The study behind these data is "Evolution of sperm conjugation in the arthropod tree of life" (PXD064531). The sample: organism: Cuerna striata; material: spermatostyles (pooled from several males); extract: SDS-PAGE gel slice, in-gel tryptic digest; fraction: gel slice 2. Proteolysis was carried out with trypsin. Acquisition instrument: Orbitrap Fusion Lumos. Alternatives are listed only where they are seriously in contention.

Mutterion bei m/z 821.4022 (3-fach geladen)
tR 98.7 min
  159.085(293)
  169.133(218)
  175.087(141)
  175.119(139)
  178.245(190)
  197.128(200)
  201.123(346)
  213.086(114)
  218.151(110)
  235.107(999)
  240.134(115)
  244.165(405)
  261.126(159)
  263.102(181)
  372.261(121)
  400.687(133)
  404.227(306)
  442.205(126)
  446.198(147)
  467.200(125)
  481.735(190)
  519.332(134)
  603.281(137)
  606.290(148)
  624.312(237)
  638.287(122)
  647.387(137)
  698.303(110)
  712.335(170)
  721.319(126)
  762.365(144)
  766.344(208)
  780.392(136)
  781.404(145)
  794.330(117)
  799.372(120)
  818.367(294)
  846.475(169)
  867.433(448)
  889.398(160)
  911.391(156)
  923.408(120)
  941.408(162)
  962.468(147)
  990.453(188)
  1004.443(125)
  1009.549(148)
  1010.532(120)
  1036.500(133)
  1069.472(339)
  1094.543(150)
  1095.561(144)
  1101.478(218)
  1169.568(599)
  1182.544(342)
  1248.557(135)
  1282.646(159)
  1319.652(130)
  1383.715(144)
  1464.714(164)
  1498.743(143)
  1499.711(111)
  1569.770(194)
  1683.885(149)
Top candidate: TGPFAEHSNQLWNISGVGYWAK (strong)
Modified residues: none
Elemental formula: C114H160N30O32
Calculated monoisotopic mass: 2461.1815 Da
Precursor error: +1.3 ppm
Source protein: Serine/threonine-protein phosphatase 2A activator (g.17393, A0A1B6EL82)
Position in protein: 262-283
Measured neutral mass: 2461.185 Da
Peak identities: y2-NH3+ = 201.123; y2+ = 218.151; y3+ = 404.227; HSNQ internal = 467.200; b6+ = 603.281; y5+ = 624.312; y7+ = 780.392; y8+ = 867.433; b9-H2O+ = 923.408; b9+ = 941.408; b10+ = 1069.472; y10+ = 1094.543; b11+ = 1182.544